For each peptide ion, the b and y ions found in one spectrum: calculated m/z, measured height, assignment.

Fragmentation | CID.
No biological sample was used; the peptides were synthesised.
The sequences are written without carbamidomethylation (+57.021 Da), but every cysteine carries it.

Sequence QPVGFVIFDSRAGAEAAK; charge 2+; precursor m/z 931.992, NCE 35
1. 289.187:75 <y3>
2. 325.187:29 <b3>
3. 382.208:17 <b4>
4. 418.230:33 <y4>
5. 488.246:21 <y10^2+>
6. 489.267:55 <y5>
7. 529.277:34 <b5>
8. 546.288:50 <y6>
9. 617.325:103 <y7>
10. 618.323:83 <y12^2+>
11. 628.345:64 <b6>
12. 659.351:41 <b12^2+>
13. 667.857:20 <y13^2+>
14. 723.380:81 <b14^2+>
15. 741.391:113 <y14^2+>
16. 741.429:113 <b7>
17. 769.902:91 <y15^2+>
18. 773.426:61 <y8>
19. 819.436:275 <y16^2+>
20. 823.420:95 <b16^2+>
21. 858.939:329 <b17^2+>
22. 860.458:999 <y9>
23. 888.498:385 <b8>
24. 975.485:313 <y10>
25. 1003.525:206 <b9>
26. 1090.557:29 <b10>
27. 1122.554:258 <y11>
28. 1235.638:318 <y12>
29. 1246.658:75 <b11>
30. 1317.695:202 <b12>
31. 1334.706:155 <y13>
32. 1374.716:25 <b13>
33. 1445.754:15 <b14>
34. 1481.775:16 <y14>
35. 1538.796:62 <y15>
36. 1574.796:57 <b15>
37. 1637.865:42 <y16>
38. 1645.833:15 <b16>
39. 1716.870:44 <b17>
40. 1734.917:7 <y17>

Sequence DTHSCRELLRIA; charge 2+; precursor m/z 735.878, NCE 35
1. 354.141:7 <b3>
2. 359.240:11 <y3>
3. 379.156:1 <b6^2+>
4. 441.173:6 <b4>
5. 443.677:9 <b7^2+>
6. 472.324:12 <y4>
7. 500.219:12 <b8^2+>
8. 515.795:9 <y8^2+>
9. 556.761:25 <b9^2+>
10. 559.311:23 <y9^2+>
11. 585.408:50 <y5>
12. 601.203:7 <b5>
13. 627.840:32 <y10^2+>
14. 634.812:135 <b10^2+>
15. 678.364:999 <y11^2+>
16. 691.354:90 <b11^2+>
17. 714.451:62 <y6>
18. 757.305:7 <b6>
19. 870.552:8 <y7>
20. 886.347:25 <b7>
21. 999.431:11 <b8>
22. 1030.583:4 <y8>
23. 1112.515:16 <b9>
24. 1117.615:3 <y9>
25. 1254.674:1 <y10>

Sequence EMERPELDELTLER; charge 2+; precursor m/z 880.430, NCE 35
1. 261.090:2 <b2>
2. 304.162:21 <y2>
3. 390.133:13 <b3>
4. 417.246:53 <y3>
5. 438.227:9 <y7^2+>
6. 443.210:15 <b7^2+>
7. 518.293:67 <y4>
8. 546.234:157 <b4>
9. 559.290:18 <y9^2+>
10. 565.245:24 <b9^2+>
11. 607.817:60 <y10^2+>
12. 631.377:272 <y5>
13. 643.287:36 <b5>
14. 672.311:32 <b11^2+>
15. 685.867:756 <y11^2+>
16. 728.853:4 <b12^2+>
17. 750.389:76 <y12^2+>
18. 760.420:999 <y6>
19. 772.329:190 <b6>
20. 815.909:479 <y13^2+>
21. 875.447:29 <y7>
22. 885.413:21 <b7>
23. 988.531:263 <y8>
24. 1000.440:768 <b8>
25. 1117.573:48 <y9>
26. 1129.483:199 <b9>
27. 1214.626:683 <y10>
28. 1242.567:68 <b10>
29. 1343.615:62 <b11>
30. 1370.727:15 <y11>
31. 1456.699:51 <b12>
32. 1499.770:8 <y12>
33. 1585.741:194 <b13>
34. 1630.811:7 <y13>

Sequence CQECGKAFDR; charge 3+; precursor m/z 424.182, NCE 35
1. 175.119:79 <y1>
2. 219.111:11 <y3^2+>
3. 254.629:30 <y4^2+>
4. 289.096:59 <b2>
5. 290.146:42 <y2>
6. 318.677:15 <y5^2+>
7. 347.188:100 <y6^2+>
8. 382.147:215 <b6^2+>
9. 418.139:999 <b3>
10. 427.203:11 <y7^2+>
11. 437.214:79 <y3>
12. 491.724:251 <y8^2+>
13. 508.251:133 <y4>
14. 548.713:95 <b9^2+>
15. 555.753:62 <y9^2+>
16. 578.170:7 <b4>
17. 635.191:18 <b5>
18. 636.346:8 <y5>
19. 693.368:3 <y6>
20. 763.286:9 <b6>
21. 834.323:1 <b7>
22. 982.441:1 <y8>